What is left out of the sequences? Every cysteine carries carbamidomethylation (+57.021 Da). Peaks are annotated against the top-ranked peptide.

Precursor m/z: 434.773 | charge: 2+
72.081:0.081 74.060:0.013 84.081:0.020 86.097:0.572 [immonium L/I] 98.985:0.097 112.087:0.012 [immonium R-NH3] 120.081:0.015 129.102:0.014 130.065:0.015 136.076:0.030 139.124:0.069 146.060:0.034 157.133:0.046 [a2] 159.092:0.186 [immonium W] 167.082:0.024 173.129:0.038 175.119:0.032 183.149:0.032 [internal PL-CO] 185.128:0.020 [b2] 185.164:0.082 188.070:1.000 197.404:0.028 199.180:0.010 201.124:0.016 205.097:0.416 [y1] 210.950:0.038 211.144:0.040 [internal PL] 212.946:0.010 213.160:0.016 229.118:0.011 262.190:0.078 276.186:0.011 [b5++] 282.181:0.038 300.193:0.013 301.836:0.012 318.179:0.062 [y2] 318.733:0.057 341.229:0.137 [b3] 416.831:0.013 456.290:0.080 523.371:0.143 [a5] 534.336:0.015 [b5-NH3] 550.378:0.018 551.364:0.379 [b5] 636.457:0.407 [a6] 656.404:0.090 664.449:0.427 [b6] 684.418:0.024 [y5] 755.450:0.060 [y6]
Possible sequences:
* IARPLLW | strong, 95%
Formula: C43H69N11O8 | Backbone bonds with an ion: 5 of 6 | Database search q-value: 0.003 | Observed mass: 867.531 Da | Residues whose order the peaks leave open: P4-L5

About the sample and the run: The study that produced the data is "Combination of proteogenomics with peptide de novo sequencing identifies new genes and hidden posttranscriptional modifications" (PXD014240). The biological material was derived from Sordaria macrospora. Experimental condition: strain: R19027 (wild type); genotype: wild type; genome: PRJNA391581; material: mycelium; time: 7 days; medium: BMM liquid medium; method: trypsin digestion, pH 8. Digestion was done with trypsin.